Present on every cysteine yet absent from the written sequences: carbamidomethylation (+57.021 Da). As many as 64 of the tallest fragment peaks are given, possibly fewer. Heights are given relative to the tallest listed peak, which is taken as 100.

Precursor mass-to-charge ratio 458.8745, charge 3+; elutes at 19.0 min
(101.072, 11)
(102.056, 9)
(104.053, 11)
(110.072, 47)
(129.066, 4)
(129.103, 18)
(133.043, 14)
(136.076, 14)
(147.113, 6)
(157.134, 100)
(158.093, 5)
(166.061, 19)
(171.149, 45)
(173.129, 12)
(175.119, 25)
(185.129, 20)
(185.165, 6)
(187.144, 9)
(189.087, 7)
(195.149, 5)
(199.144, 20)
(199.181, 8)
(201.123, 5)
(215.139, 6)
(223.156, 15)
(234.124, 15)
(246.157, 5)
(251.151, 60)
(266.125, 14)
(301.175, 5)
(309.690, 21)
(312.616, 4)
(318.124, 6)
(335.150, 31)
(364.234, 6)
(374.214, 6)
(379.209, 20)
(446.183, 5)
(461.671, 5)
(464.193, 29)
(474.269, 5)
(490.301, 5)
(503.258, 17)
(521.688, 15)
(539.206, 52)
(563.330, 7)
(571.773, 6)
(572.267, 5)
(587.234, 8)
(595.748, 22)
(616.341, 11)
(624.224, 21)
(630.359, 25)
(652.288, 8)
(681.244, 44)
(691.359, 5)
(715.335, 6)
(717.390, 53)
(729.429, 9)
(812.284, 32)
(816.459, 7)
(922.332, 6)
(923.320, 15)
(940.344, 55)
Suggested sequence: ALLHQMGCECR
Posterior probability: 99%
Modifications: only the fixed ones
Precursor error: +1.0 ppm
Matched intensity: 64%
Backbone bonds with an ion: 10 of 10
Protein match: Cobalt-precorrin-8 methylmutase (GPY51_10580, A0A6L9JS48)
Protein positions: 90-100
Species: Photorhabdus laumondii
Observed mass: 1373.602 Da
Order not fixed by the main ion series: none
Explained peaks: y1 175.119; y2 335.150; y3 464.193; y4 624.224; y4 2+ 312.616; y5 681.244; y6 812.284; y7 940.344; y8 2+ 539.206; y9 2+ 595.748; y10 2+ 652.288; b2 185.129; b5 563.330; y1-NH3 158.093; y2-NH3 318.124; y3-H2O 446.183; y7-H2O 922.332; y7-NH3 923.320; y7-H2O 2+ 461.671; y9-NH3 2+ 587.234; a2 157.134; int LH-CO 223.156; int LH 251.151; int HQ 266.125; int LLH 364.234; int LHQ 379.209; imm Q 101.072; imm E 102.056; imm M 104.053; imm H 110.072; imm C(cam) 133.043

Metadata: Species of origin: Photorhabdus laumondii. Protease for the digest: trypsin. Spectrometer: Q Exactive.